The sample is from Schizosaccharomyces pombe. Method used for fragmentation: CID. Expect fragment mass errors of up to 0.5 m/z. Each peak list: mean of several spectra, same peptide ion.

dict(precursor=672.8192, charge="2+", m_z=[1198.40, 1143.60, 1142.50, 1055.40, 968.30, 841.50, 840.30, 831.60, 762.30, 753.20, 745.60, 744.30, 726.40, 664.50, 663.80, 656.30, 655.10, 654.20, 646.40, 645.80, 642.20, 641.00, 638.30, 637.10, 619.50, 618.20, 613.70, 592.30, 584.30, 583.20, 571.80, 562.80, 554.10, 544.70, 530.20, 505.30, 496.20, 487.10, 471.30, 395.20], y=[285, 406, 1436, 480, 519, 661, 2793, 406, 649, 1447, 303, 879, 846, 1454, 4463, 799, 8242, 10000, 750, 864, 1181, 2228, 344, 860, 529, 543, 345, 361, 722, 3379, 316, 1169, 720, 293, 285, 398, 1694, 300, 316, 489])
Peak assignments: 395.20: y(3) | 487.10: b(5)-H2O | 496.20: y(4) | 562.80: y(11)-H2O 2+ | 571.80: y(11) 2+ | 583.20: y(5) | 584.30: y(5) isotope | 592.30: b(6) | 654.20: y(6) | 663.80: p-H2O 2+ | 664.50: p-NH3 2+ | 744.30: b(8)-H2O | 753.20: y(7) | 762.30: b(8) | 840.30: y(8) | 968.30: y(9) | 1055.40: y(10) | 1142.50: y(11) | 1143.60: y(11) isotope | 1198.40: b(12)
Likeliest peptide: TTSSQSVASTM[Oxidation]TK
Confidence: very strong
Could also be: none found
Molecular formula: C52H93N15O24S; Theoretical neutral mass: 1343.6239 Da; Share of listed intensity explained: 61%; Bonds covered: 10 of 12; Order not fixed by the main ion series: M11-T12